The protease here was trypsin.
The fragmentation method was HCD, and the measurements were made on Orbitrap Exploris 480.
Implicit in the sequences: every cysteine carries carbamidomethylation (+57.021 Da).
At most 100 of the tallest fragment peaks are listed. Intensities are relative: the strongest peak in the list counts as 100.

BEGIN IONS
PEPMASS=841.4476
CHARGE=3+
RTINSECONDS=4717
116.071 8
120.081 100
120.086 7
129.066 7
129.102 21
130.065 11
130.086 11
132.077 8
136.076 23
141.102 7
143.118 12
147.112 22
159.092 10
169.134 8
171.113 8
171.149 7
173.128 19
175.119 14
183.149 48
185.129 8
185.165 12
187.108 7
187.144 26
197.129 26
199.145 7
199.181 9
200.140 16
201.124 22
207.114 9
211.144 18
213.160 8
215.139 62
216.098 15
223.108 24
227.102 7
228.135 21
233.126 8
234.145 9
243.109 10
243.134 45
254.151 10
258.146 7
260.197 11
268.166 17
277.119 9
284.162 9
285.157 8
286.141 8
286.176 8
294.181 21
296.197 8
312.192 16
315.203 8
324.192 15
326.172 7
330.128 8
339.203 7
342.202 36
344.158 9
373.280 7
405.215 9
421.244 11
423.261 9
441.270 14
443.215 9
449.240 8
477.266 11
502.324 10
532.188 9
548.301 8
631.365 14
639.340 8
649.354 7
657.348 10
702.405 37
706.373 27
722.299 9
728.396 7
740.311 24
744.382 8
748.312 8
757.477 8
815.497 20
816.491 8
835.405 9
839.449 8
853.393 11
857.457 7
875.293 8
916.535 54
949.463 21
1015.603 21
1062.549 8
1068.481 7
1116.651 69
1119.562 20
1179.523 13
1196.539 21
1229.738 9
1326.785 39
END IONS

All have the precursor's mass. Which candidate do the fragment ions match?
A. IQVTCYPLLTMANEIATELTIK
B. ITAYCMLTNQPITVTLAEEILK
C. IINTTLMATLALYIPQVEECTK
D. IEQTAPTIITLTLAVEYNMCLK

ITAYCMLTNQPITVTLAEEILK, choice B. How many b and y ions does each candidate match? 2 for A, 19 for B, 1 for C and 3 for D.

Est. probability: 99%
Peak labels: 1116.651 is y10+; 215.139 is b2+; 916.535 is y8+; 1326.785 is y12+; 702.405 is y6+; 187.144 is y3++; 197.129 is b2-H2O+; 740.311 is b6+; 136.076 is imm(Y); 147.112 is y1+; 129.102 is y1-H2O+; 1015.603 is y9+; 294.181 is internal PIT-H2O; 1196.539 is b10+; 268.166 is b3-H2O+; 312.192 is internal PIT; 631.365 is y5+; 1179.523 is b10-NH3+; 260.197 is y2+; 421.244 is a4+; 130.086 is y1-NH3+; 853.393 is b7+; 502.324 is y4+; 722.299 is b6-H2O+; 443.215 is internal LAEE; 344.158 is internal TNQ; 1229.738 is y11+; 330.128 is internal AEE; 449.240 is b4+; 286.176 is b3+; 373.280 is y3+; 1068.481 is b9+; 339.203 is internal QPI